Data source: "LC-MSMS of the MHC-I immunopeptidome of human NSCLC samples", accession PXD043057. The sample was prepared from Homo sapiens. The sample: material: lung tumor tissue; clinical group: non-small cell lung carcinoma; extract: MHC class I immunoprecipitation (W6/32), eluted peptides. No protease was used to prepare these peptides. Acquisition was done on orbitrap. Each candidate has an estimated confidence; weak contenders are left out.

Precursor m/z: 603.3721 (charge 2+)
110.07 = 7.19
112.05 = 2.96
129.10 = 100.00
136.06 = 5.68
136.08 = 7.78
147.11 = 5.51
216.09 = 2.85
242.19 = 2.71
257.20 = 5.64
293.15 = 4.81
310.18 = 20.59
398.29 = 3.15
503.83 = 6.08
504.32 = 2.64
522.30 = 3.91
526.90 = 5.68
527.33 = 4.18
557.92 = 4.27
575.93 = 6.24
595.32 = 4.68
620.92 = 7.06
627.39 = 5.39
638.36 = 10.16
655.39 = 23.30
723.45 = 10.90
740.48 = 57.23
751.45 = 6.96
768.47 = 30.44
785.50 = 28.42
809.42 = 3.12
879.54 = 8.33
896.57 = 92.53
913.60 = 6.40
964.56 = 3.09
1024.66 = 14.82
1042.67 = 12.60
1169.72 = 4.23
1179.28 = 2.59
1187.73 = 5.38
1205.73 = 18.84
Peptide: KIREQIKKY - 99%
Backbone bonds with an ion: 7 of 8; Source protein: Eukaryotic translation initiation factor 5 (EIF5, P55010); Organism: Homo sapiens; Stretches of unproven order: K1-I2
Peak assignments:
110.07 = 7.19 = unassigned
112.05 = 2.96 = unassigned
129.10 = 100.00 = unassigned
136.06 = 5.68 = unassigned
136.08 = 7.78 = Y immonium
147.11 = 5.51 = unassigned
216.09 = 2.85 = unassigned
242.19 = 2.71 = b2+
257.20 = 5.64 = internal KK
293.15 = 4.81 = y2-NH3+
310.18 = 20.59 = y2+
398.29 = 3.15 = b3+
503.83 = 6.08 = b8-H2O++
504.32 = 2.64 = b8-NH3++
522.30 = 3.91 = unassigned
526.90 = 5.68 = unassigned
527.33 = 4.18 = b4+
557.92 = 4.27 = unassigned
575.93 = 6.24 = unassigned
595.32 = 4.68 = unassigned
620.92 = 7.06 = unassigned
627.39 = 5.39 = a5+
638.36 = 10.16 = b5-NH3+
655.39 = 23.30 = b5+
723.45 = 10.90 = unassigned
740.48 = 57.23 = a6+
751.45 = 6.96 = b6-NH3+
768.47 = 30.44 = b6+
785.50 = 28.42 = unassigned
809.42 = 3.12 = unassigned
879.54 = 8.33 = b7-NH3+
896.57 = 92.53 = b7+
913.60 = 6.40 = unassigned
964.56 = 3.09 = y7+
1024.66 = 14.82 = b8+
1042.67 = 12.60 = unassigned
1169.72 = 4.23 = unassigned
1179.28 = 2.59 = unassigned
1187.73 = 5.38 = unassigned
1205.73 = 18.84 = precursor+